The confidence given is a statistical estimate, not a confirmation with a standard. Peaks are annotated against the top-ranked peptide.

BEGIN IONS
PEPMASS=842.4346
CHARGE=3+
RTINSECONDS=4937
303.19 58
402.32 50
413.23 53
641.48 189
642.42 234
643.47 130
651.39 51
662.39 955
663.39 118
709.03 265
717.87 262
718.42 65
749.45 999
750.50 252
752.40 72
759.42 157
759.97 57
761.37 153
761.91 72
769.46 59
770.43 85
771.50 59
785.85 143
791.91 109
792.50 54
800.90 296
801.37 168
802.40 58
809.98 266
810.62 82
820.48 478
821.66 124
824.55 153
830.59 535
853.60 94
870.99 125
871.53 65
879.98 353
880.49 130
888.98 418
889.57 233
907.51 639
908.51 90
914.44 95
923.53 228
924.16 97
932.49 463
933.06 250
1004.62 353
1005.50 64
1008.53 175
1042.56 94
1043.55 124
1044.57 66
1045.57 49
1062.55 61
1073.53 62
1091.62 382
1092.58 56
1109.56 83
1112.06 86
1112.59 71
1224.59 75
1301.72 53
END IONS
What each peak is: y2 303.19, y3 402.32, b13-H2O++ 642.42, b13++ 651.39, y5 662.39, y5 iso1 663.39, b14++ or y13-H2O++ 709.03, y13++ 717.87, y6 749.45, y6 iso1 750.50, y14-H2O++ 752.40, b15++ 759.42, y14++ 761.37, b16++ 809.98, y7 820.48, y7 iso1 821.66, b17++ 853.60, b18-H2O++ 879.98, b18++ 888.98, y8 907.51, y8 iso1 908.51, b19-H2O++ 923.53, b19++ 932.49, b10 1004.62, y9 1008.53, b21++ 1062.55, b11-H2O 1073.53, b11 1091.62, y10 1109.56, b22++ 1112.06, y11 1224.59, b13 1301.72
Candidate sequences:
1. SPVITLNHAASPLDTTSASPYVQR: secure, 99%
Precursor mass error: -4.0 ppm
Backbone bonds with an ion: 11 of 23
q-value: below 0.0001
Protein's organism: Prymnesium parvum

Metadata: Species: Prymnesium parvum. Sample conditions: strain: 12B1; material: lyophilized cell pellet; extract: tryptic peptides (urea/SDS lysate). The protease here was trypsin. Mass spectrometer Orbitrap Fusion, fragmentation CID. Fragment m/z values are accurate only to about 0.5.